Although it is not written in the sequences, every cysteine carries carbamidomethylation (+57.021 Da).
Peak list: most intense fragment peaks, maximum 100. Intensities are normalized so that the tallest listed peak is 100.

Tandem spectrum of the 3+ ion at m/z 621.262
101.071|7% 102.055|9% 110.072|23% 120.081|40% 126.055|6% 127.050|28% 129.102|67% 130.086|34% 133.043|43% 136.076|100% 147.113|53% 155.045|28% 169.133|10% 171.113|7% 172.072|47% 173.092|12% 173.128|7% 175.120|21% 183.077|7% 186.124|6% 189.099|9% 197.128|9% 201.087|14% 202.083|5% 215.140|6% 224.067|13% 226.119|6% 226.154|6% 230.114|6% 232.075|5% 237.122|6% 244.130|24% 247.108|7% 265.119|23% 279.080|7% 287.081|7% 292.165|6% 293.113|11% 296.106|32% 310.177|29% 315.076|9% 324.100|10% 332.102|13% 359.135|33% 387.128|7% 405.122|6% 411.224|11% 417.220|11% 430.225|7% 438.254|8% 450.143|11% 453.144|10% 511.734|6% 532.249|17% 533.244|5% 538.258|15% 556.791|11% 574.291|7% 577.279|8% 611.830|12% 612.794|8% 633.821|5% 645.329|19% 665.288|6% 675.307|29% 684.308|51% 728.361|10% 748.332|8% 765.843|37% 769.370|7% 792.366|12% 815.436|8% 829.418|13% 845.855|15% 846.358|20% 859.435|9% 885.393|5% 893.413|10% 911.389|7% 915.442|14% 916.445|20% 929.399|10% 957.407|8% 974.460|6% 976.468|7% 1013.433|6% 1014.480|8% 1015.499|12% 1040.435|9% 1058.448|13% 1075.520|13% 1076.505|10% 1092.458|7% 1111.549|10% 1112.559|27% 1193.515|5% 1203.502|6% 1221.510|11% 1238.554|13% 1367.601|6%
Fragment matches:
147.113 → y(1) +K
310.177 → y(2) +Y
411.224 → y(3) +T
574.291 → y(4) +Y
859.435 → y(6) +RE
430.225 → y(6)^2+
974.460 → y(7) +D
1075.520 → y(8) +T
538.258 → y(8)^2+
1238.554 → y(9) +Y
1367.601 → y(10) +E
684.308 → y(10)^2+
765.843 → y(11)^2+ +Y
845.855 → y(12)^2+ +C
172.072 → b(2) +GN
332.102 → b(3) +C
129.102 → y(1)-H2O
130.086 → y(1)-NH3
292.165 → y(2)-H2O
675.307 → y(10)-H2O^2+
155.045 → b(2)-NH3
315.076 → b(3)-NH3
453.144 → internal CYE
102.055 → immonium E
133.043 → immonium C(cam)
136.076 → immonium Y
846.358 → y(12)^2+ isotope
Likeliest peptide: GNCYEYTDREYTYK (high)
Mods: only the fixed ones
Elemental formula: C81H112N20O29S
Monoisotopic mass: 1860.7625 Da
Share of listed intensity explained: 46%
Source protein: Glucosidase 2 subunit beta (DPMN_056755, A0A9D4CV50)
Residues whose order the peaks leave open: G1-N2, R9-E10

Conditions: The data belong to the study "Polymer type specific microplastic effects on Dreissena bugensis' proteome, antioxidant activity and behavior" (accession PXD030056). This sample is of Dreissena rostriformis bugensis origin. Conditions of this sample: material: digestive gland. For digestion, trypsin was used. For these measurements the instrument was Q Exactive HF-X.